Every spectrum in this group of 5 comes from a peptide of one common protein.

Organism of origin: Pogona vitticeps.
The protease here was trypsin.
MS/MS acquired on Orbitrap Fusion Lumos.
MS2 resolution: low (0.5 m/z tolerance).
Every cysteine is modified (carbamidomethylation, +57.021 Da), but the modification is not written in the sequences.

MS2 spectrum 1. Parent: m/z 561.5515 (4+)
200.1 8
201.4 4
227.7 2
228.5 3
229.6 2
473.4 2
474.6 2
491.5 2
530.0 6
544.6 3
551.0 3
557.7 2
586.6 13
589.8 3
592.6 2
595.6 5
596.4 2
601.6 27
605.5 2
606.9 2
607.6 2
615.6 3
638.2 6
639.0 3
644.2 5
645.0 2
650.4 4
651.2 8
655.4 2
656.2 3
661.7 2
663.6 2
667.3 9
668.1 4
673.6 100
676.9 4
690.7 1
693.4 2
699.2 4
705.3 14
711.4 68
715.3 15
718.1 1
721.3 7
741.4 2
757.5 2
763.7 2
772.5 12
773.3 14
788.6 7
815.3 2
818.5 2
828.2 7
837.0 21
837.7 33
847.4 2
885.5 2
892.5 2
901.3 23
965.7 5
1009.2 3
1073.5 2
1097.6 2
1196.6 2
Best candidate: ILSEKEDEELLRPVTTSQR
ID confidence: 0.99
Also possible: n/a
Labelled peaks:
901.3: y15(2+)
837.0: y14(2+)
715.3: y12(2+)
772.5: y13(2+)
667.3: y17-H2O(3+)
788.6: y7
644.2: y16(3+)
965.7: y16(2+)
1009.2: y17(2+)
1073.5: b9

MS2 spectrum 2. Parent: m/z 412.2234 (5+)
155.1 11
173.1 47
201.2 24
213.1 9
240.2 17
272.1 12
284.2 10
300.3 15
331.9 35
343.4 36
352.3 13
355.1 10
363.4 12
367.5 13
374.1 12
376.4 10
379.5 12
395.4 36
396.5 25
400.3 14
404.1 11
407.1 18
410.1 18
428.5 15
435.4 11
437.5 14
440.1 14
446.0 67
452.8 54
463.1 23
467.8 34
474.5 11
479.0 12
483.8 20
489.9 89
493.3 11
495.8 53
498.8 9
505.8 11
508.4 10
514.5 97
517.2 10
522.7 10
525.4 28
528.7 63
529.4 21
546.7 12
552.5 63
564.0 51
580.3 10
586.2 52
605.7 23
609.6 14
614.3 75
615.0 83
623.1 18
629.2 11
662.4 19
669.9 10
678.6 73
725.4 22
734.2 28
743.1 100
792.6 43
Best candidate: TAETAVEKTVHVEHPRPR
ID confidence: 0.99
Also possible: n/a
Labelled peaks:
743.1: y12(2+)
514.5: y8(2+)
614.3: y10(2+)
678.6: y11(2+)
446.0: y7(2+)
528.7: y13(3+)
552.5: y14(3+)
452.8: y11(3+)
495.8: y12(3+)
586.2: y15(3+)
564.0: y9(2+)
173.1: b2
792.6: y13(2+)
331.9: y5(2+)
525.4: y4
662.4: y5
272.1: y2
155.1: b2-H2O

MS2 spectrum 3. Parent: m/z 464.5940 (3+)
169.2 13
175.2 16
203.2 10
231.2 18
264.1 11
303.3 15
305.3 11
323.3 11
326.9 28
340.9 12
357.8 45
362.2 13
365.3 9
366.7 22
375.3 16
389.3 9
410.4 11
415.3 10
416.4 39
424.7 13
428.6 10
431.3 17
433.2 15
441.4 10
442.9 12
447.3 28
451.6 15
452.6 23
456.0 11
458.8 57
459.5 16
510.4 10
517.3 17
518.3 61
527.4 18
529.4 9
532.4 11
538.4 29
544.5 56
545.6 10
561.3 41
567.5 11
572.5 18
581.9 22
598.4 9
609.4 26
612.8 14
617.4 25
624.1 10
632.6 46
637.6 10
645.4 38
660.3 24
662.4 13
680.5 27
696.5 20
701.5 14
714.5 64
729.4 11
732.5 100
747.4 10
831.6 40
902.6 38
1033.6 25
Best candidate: KTEMAVSTQIKR
ID confidence: 0.99
Also possible: n/a
Labelled peaks:
732.5: y6
458.8: prec-H2O(3+)
544.5: y4
632.6: y11(2+)
357.8: y6-H2O(2+)
561.3: b5
831.6: y7
416.4: y3
645.4: y5
902.6: y8
609.4: b11(2+)
1033.6: y9
660.3: b6
581.9: y10(2+)
366.7: y6(2+)
517.3: y9(2+)
175.2: y1
303.3: y2
424.7: b8(2+)
323.3: y5(2+)
729.4: b7-H2O
545.6: y4 13C
747.4: b7
365.3: b7-H2O(2+)

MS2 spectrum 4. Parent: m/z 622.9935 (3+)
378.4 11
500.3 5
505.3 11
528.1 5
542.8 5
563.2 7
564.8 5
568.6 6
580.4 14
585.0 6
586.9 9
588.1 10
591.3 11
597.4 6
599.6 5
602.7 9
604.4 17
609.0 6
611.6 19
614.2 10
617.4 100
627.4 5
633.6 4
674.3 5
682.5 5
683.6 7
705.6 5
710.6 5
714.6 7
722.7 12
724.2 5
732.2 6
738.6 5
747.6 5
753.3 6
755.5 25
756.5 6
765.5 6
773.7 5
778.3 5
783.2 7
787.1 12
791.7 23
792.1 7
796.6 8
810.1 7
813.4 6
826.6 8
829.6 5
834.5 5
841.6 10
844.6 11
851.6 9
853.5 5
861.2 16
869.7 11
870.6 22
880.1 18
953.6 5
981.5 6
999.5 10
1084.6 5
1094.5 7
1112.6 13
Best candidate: EGVATRQEQIHITQEK
ID confidence: 0.99
Also possible: n/a
Labelled peaks:
617.4: prec-H2O(3+)
755.5: y6
791.7: y13(2+)
861.2: b15(2+)
1112.6: b10
869.7: y15(2+)
378.4: y6(2+)
505.3: y4
614.2: b6
999.5: b9
796.6: b14(2+)
756.5: y6 13C
500.3: b9(2+)
627.4: y10(2+)
705.6: y11(2+)

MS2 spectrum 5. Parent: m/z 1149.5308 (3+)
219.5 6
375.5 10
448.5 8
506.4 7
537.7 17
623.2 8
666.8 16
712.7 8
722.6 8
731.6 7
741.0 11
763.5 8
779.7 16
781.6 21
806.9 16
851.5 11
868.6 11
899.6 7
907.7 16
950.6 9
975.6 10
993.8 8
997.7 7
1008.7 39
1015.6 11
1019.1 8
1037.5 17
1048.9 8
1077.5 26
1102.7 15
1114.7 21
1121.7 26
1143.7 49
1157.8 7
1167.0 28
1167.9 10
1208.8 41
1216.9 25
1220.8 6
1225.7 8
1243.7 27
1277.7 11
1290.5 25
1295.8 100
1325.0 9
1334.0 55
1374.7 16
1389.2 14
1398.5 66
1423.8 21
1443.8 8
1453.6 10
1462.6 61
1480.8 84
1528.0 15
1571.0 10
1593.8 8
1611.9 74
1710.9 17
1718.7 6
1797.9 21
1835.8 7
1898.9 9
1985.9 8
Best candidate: SMSSMKESFVEMSSTSVMGKSSLTQLESSTSR
ID confidence: 0.99
Also possible: n/a
Labelled peaks:
1295.8: y12
1480.8: y14
1611.9: y15
1398.5: y26(2+)
1462.6: y27(2+)
1334.0: y25(2+)
1143.7: prec-H2O(3+)
1208.8: y11
1008.7: y9
1167.0: y22(2+)
1243.7: b11
1121.7: y10
1216.9: y23(2+)
1290.5: y24(2+)
781.6: b7
1423.8: y13
1114.7: b10
1797.9: y17
1710.9: y16
1037.5: y20(2+)
907.7: y8
779.7: y7
1374.7: b12
806.9: y15(2+)
1102.7: y21(2+)
1528.0: y28(2+)
1389.2: y26-H2O(2+)
741.0: y14(2+)
1015.6: b9
1277.7: y12-H2O
851.5: b8-NH3
868.6: b8
1453.6: y27-H2O(2+)
1898.9: y18
1325.0: y25-H2O(2+)
1443.8: b13-H2O
1985.9: y19
712.7: y13(2+)
993.8: y19(2+)
1225.7: b11-H2O
763.5: b7-H2O
1019.1: y28(3+)
731.6: b13(2+)
899.6: y17(2+)
1835.8: b17
997.7: b9-H2O
506.4: b5-H2O
1718.7: b16-H2O

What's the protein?
Titin (TTN, A0ABM5EUM0).